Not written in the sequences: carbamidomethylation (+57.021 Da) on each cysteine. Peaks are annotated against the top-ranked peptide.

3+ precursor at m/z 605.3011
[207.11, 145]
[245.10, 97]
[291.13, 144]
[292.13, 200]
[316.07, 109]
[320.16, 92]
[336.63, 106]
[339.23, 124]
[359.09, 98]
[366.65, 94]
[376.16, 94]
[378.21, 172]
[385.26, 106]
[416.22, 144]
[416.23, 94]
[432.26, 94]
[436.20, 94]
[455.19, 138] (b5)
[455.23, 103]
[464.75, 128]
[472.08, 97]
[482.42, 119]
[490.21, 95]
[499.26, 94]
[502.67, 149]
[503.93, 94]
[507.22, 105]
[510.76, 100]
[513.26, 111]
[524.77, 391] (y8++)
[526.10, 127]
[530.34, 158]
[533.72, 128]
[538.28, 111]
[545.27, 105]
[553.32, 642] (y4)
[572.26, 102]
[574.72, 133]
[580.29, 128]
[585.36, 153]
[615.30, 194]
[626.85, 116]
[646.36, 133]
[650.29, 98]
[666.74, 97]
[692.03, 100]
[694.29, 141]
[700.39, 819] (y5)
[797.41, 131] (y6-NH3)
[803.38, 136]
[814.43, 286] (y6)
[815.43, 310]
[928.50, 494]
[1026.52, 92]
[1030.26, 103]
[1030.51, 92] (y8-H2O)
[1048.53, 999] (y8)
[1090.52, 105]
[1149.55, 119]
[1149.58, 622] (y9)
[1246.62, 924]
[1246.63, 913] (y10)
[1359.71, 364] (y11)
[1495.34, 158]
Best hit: ADGNPLPTSFNFHIQR (confidence 90%)
Formula: C81H120N24O24 | Error: -5.1 ppm | Explained intensity: 41% | Cleavages seen: 7 of 15 | Neutral mass: 1812.881 Da

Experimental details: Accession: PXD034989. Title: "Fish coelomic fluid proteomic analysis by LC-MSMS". Digested with trypsin. Instrument of acquisition: timsTOF Pro.